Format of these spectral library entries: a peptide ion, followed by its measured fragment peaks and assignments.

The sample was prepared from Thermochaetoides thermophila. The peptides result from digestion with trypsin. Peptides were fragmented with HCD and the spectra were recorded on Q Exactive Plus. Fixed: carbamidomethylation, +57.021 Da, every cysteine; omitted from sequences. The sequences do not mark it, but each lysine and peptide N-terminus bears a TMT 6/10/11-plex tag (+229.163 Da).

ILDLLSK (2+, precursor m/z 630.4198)
120.0807 -- 4
136.0756 -- 5
173.1492 -- 5
176.1596 -- 3
229.1659 -- 3
230.1698 -- 71 [cleaved tag]
248.1804 -- 5
315.2585 -- 30 [a1]
343.2534 -- 56 [b1]
376.2748 -- 25 [y1]
414.2899 -- 7
456.3374 -- 26 [b2]
463.3069 -- 42 [y2]
570.3610 -- 4
571.3644 -- 100 [b3]
576.3911 -- 29 [y3]
621.4146 -- 15 [parent-H2O^2]
653.3723 -- 9
684.4487 -- 34 [b4]
688.4734 -- 4
689.4749 -- 81 [y4]
693.4498 -- 3
718.3382 -- 5
729.4512 -- 3
757.5130 -- 3
770.4983 -- 3
797.5330 -- 29 [b5]
804.5032 -- 39 [y5]
883.5451 -- 7
884.5583 -- 15 [b6]
902.5769 -- 9
917.5862 -- 69 [y6]
982.6067 -- 3
983.6132 -- 5
1030.6707 -- 19
1084.6896 -- 5
1087.6976 -- 5
1101.7062 -- 23
1102.7067 -- 70
1105.7159 -- 56
Estimated confidence: 0.99

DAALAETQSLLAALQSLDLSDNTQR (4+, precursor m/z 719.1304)
101.0707 -- 10 [Q immonium]
102.0546 -- 9 [E immonium]
173.4668 -- 15
175.1185 -- 10 [y1]
185.1280 -- 13 [internal AL]
198.0869 -- 13
201.1229 -- 14 [internal SL]
230.1127 -- 13 [internal TQ]
256.1646 -- 17 [internal AAL]
299.1341 -- 12
336.1987 -- 11
376.2742 -- 17
400.7193 -- 11
442.2378 -- 15
451.2442 -- 17
487.2697 -- 35 [b3]
489.3589 -- 13
506.2667 -- 10
518.2663 -- 32 [y4]
540.7786 -- 11
549.7836 -- 52
558.7888 -- 34
600.3542 -- 78 [b4]
606.3256 -- 41
633.2933 -- 31 [y5]
671.3910 -- 80 [b5]
671.8723 -- 16
698.3854 -- 12
800.4336 -- 91 [b6]
833.4096 -- 57 [y7]
883.4704 -- 11 [b7-H2O]
901.4824 -- 28 [b7]
948.4357 -- 100 [y8]
1029.5406 -- 11 [b8]
1061.5187 -- 31 [y9]
1098.5608 -- 23 [b9-H2O]
1148.5497 -- 65 [y10]
1259.5894 -- 13 [y11-NH3]
1276.6100 -- 22 [y11]
1389.6970 -- 10 [y12]
Estimated confidence: 0.99